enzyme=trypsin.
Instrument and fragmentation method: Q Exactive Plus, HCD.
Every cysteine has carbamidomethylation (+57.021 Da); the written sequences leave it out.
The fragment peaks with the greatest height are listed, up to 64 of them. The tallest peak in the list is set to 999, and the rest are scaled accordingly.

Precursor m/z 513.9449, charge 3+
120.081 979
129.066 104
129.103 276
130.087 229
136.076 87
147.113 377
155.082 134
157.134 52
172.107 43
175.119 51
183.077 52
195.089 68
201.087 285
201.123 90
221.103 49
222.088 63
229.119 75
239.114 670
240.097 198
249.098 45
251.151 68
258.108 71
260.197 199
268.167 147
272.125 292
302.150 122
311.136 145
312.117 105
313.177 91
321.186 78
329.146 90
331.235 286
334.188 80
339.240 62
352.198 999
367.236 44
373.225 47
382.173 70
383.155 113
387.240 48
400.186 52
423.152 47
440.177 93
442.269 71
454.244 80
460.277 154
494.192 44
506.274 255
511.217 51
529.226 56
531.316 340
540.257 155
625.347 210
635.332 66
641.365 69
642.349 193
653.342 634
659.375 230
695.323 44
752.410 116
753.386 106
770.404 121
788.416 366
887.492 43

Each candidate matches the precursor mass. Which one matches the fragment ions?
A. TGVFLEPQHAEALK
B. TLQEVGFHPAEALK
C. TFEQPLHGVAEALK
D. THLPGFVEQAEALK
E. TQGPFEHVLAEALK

D (THLPGFVEQAEALK). Tally of matched b and y ions: 5 for A, 5 for B, 5 for C, 13 for D and 5 for E.

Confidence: 0.99
Annotated peaks: 120.081 -> imm F; 129.103 -> y1-H2O; 130.087 -> y1-NH3; 147.113 -> y1; 155.082 -> int. PG; 183.077 -> int. AE-H2O; 201.087 -> int. AE; 201.123 -> int. VE-CO; 221.103 -> b2-H2O; 229.119 -> int. VE; 239.114 -> b2; 240.097 -> int. EQ-H2O; 251.151 -> int. HL; 258.108 -> int. EQ; 260.197 -> y2; 268.167 -> int. LPG; 272.125 -> int. AEA; 302.150 -> int. PGF; 311.136 -> int. EQA-H2O; 321.186 -> y6-H2O++; 329.146 -> int. EQA; 331.235 -> y3; 334.188 -> b3-H2O; 352.198 -> b3; 400.186 -> int. QAEA; 442.269 -> y4-H2O; 460.277 -> y4; 506.274 -> b5; 531.316 -> y5; 625.347 -> a6; 635.332 -> b6-H2O; 641.365 -> y6-H2O; 642.349 -> y6-NH3; 653.342 -> b6; 659.375 -> y6; 752.410 -> b7; 770.404 -> y7-H2O; 788.416 -> y7; 887.492 -> y8